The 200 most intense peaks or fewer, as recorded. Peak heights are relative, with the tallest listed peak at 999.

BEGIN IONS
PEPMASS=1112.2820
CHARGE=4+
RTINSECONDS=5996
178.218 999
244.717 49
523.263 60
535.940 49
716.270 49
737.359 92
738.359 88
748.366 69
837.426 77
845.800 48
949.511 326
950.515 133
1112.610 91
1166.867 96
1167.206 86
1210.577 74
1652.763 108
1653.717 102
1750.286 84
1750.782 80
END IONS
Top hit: HSNALVDVLPPEADSSIMMLTSDQK(gg)PDVMYADIGGMDIQK (prob. 60%)
Fragment assignments:
m/z 523.26: b5
m/z 737.36: b7
m/z 738.36: b7 isotope
m/z 748.37: y7
m/z 949.51: b9
m/z 950.52: b9 isotope
m/z 1210.58: y11
m/z 1652.76: y15

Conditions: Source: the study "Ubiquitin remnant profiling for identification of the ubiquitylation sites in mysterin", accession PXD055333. organism=Homo sapiens. The sample: strain: HEK293T; material: cells; genotype: mysterin wild type overexpression; extract: K-ε-GG ubiquitin remnant peptide enrichment. The digesting enzyme was trypsin. The measurements used Orbitrap Fusion Lumos as the mass spectrometer and HCD for fragmentation.